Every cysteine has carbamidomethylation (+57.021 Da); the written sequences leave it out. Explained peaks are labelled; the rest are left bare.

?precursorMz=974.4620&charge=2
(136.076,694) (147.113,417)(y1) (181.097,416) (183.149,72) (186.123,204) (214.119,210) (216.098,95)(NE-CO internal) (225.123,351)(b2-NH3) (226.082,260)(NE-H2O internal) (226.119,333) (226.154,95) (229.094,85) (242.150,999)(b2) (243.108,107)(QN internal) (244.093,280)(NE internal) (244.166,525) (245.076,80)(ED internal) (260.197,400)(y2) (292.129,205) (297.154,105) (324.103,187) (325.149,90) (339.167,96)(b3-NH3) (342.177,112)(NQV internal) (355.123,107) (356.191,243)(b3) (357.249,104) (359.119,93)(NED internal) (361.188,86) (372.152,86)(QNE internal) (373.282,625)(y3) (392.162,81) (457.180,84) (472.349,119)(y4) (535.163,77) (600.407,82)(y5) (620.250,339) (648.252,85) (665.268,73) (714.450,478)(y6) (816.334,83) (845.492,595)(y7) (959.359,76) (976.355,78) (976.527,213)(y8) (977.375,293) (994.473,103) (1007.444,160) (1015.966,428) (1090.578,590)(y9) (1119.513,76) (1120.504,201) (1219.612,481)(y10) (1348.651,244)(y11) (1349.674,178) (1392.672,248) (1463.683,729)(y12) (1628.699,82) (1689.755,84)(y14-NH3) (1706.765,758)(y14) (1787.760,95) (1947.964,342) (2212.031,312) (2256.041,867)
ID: LQNEDEENMMNQVLLK (high)
Modifications: none
Elemental formula: C80H134N22O30S2
Theoretical neutral mass: 1946.9078 Da
Precursor mass error: +0.9 ppm
Bond coverage: 14 of 15
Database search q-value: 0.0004
Observed mass: 1946.909 Da

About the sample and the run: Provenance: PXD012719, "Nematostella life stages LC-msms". Organism: Nematostella vectensis. Enzyme used for proteolysis: trypsin. Which instrument? Q Exactive. Fragment m/z values are singly charged equivalents where a charge could be assigned, and as recorded otherwise.